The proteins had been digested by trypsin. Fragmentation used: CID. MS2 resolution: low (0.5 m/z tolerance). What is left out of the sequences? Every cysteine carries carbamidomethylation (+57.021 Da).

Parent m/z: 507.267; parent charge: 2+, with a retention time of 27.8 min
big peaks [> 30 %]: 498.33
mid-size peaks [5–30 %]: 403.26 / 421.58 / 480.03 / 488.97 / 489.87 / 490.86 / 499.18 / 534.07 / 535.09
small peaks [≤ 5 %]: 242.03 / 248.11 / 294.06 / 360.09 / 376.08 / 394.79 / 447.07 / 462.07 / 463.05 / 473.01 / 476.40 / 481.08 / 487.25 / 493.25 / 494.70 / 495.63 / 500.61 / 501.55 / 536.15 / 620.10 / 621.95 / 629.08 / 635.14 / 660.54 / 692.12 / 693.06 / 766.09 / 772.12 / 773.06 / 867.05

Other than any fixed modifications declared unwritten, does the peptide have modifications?
Yes (cyclisation to pyroglutamate on the N-terminus).

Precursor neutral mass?
1012.519 Da, obtained as 2 × (m/z − 1.00728).

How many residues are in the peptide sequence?
A total of 10 residues.

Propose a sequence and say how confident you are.
[-17.0265]-QPLGTSAQTK, 99%

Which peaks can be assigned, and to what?
498.33: p-H2O++
534.07: y5
480.03: b5
535.09: y5 M+1
766.09: b8
692.12: y7
481.08: b5 M+1
620.10: b7-H2O
462.07: b5-H2O
248.11: y2
635.14: y6
294.06: a3
447.07: y4
376.08: y3
693.06: y7 M+1

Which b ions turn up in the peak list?
b5 and b8.

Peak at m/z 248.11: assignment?
The peak at m/z 248.11 comes from y2, that is, the last 2 residues (TK), charge 1+.

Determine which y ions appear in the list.
y2, y3, y4, y5, y6 and y7.

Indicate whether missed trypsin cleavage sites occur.
None.